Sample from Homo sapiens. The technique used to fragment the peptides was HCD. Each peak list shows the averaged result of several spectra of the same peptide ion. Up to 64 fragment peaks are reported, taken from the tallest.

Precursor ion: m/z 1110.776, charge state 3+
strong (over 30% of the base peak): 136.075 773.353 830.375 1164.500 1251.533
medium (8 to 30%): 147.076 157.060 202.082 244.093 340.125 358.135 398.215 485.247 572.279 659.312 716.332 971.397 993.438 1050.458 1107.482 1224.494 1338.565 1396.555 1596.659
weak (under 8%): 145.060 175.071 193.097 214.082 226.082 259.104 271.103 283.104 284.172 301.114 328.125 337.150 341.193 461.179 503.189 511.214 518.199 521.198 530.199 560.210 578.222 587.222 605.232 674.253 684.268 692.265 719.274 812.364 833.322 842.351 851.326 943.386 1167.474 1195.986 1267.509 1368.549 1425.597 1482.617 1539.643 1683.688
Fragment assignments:
imm(Y)	136.075
int SG	145.060
a2	147.076
b2-18	157.060
b2	175.071
int SGG	202.082
b3-18	244.093
int GGGS	259.104
y2	284.172
b4-18	301.114
y3	341.193
b5-18	358.135
y4	398.215
y5	485.247
b6-18	521.198
y6	572.279
b7-18	578.222
y7	659.312
b9-18	692.265
y8	716.332
y9	773.353
y10-18	812.364
y10	830.375
y21^2+	842.351
y25^2+	971.397
y11	993.438
y12	1050.458
y13	1107.482
y14	1164.500
y15	1251.533
y33^2+	1267.509
y16	1338.565
y37^2+	1396.555
y17	1425.597
y18	1482.617
y19	1539.643
y20	1596.659
y21	1683.688
Peptide candidates:
1) SSSGGYGGGSSGGGGGGYGGGSSGGGSSSGGGYGGGSSSGGHK [confident]
Modifications: none | Calculated mass: 3329.3074 Da | Matched intensity: 81% | Source protein: Keratin, type I cytoskeletal 10 (KRT10, P13645) | Location: 525-567 | Species: Homo sapiens | Order not fixed by the main ion series: S3-Y6, G7-S10, S11-Y18, G19-S22, H42-K43